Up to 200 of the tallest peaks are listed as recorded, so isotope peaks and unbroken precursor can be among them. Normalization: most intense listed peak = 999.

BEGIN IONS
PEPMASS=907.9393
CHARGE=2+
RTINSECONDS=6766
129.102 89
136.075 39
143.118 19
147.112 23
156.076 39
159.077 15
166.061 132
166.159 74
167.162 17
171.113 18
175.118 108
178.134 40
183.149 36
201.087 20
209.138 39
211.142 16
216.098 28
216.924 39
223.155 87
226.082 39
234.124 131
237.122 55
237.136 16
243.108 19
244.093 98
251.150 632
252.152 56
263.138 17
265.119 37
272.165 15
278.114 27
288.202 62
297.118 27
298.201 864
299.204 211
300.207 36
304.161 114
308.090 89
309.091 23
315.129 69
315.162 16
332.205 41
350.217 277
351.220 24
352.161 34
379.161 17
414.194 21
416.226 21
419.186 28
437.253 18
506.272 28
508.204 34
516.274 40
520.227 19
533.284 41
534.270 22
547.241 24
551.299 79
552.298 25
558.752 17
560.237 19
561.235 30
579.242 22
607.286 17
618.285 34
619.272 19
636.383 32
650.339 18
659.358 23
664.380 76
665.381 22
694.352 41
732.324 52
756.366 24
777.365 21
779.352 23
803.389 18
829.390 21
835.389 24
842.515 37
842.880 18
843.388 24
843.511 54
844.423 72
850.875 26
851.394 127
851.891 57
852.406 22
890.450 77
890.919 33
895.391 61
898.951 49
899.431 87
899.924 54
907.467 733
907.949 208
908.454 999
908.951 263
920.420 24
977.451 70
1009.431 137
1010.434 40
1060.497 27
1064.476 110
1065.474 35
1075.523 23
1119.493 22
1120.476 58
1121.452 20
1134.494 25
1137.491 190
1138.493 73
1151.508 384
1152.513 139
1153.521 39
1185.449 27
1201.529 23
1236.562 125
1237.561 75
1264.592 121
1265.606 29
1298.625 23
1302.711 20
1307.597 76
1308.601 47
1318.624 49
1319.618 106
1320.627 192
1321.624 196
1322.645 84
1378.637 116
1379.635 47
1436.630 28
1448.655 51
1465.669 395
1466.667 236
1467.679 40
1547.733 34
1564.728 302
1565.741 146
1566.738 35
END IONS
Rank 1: LHVSNISSGC(cam)TNQELR
Assignment confidence: high
Modifications: carbamidomethylation on C10
Monoisotopic mass: 1813.8741 Da
Precursor mass error: -5.5 ppm
Bond coverage: 11 of 15
Protein's organism: Danio rerio
Observed mass: 1813.864 Da
Peak identities: y1 +R 175.118; y2 +L 288.202; y7 920.420; y8 +G 977.451; y9 +S 1064.476; y10 +S 1151.508; y11 +I 1264.592; y12 +N 1378.637; y13 +S 1465.669; y14 +V 1564.728; y15^2+ +H 851.394; b2 +LH 251.150; b3 +V 350.217; b4 +S 437.253; b5 +N 551.299; b6 +I 664.380; y10-NH3 1134.494; y13-NH3 1448.655; y15-NH3^2+ 842.880; b3-H2O 332.205; b5-H2O 533.284; b5-NH3 534.270; a2 223.155; a6 636.383; parent-NH3^2+ 899.431; internal TN 216.098; internal NQ 243.108; b2 M+1 252.152; b3 M+1 351.220; b5 M+1 552.298; b6 M+1 665.381; y15-NH3^2+ M+1 843.388; y15^2+ M+1 851.891; parent-NH3^2+ M+1 899.924; y9 M+1 1065.474; y10 M+1 1152.513; y10 M+2 1153.521; y11 M+1 1265.606; y12 M+1 1379.635; y13 M+1 1466.667; y13 M+2 1467.679; y14 M+1 1565.741; y14 M+2 1566.738
Another precursor seems to contribute: TYNEAVQNYNAQDER, charge 2, m/z 907.90; its peaks: b2 265.119; y2 304.161; b3 379.161; y3 419.186; b4 508.204; y4 547.241; b5 579.242; y5 618.285; y6 732.324; y7 895.391; y8 1009.431; y9 1137.491; y10 1236.562; y11 1307.597; y12 1436.630

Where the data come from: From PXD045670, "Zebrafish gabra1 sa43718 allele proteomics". Sample: Danio rerio. Sample details: material: whole brain homogenate. Proteins were proteolysed with trypsin. Acquisition was done on Q Exactive.